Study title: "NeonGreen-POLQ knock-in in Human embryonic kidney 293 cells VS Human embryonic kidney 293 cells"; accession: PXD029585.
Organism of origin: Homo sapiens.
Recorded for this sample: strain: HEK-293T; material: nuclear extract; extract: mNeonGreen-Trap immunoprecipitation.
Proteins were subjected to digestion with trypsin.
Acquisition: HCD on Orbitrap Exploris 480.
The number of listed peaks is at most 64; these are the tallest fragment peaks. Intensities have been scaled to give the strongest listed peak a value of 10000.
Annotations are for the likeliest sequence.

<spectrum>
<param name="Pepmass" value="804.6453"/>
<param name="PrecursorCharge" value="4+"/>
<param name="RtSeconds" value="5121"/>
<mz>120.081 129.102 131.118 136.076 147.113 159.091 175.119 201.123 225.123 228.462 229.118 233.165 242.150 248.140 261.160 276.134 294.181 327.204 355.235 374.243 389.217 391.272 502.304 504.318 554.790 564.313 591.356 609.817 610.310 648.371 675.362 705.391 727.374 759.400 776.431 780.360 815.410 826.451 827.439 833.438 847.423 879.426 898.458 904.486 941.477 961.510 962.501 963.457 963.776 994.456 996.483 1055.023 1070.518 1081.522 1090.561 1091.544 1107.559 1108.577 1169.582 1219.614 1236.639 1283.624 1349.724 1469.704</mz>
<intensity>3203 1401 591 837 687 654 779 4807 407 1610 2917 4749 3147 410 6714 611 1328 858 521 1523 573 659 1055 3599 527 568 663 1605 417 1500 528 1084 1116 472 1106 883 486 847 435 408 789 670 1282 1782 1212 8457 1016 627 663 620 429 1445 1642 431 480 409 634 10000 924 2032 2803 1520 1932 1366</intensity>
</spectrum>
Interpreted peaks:
  120.081 imm(F)
  136.076 imm(Y)
  159.091 imm(W)
  175.119 y1
  201.123 a2
  229.118 b2
  327.204 internal PTK
  564.313 y4
  727.374 y5
  826.451 y6
  898.458 y14 2+
  941.477 y7
  963.457 y24 3+
  994.456 b9
  996.483 y25 3+
  1055.023 y17 2+
  1070.518 y8
  1107.559 b10
  1169.582 y9
  1283.624 y10
  1469.704 y11
Interpretation: DLVGMGHHFLPSEPTKWNVEDVYEFIR [confident, 99%]
PTMs: none
Molecular formula: C148H215N37O42S
Monoisotopic mass: 3214.5546 Da
Precursor mass error: -0.8 ppm
Intensity explained: 28%
Bonds covered: 14 of 26
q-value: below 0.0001
Taxon: Homo sapiens
Stretches of unproven order: D1-L2, G4-F9, P11-E13, P14-K16, E24-I26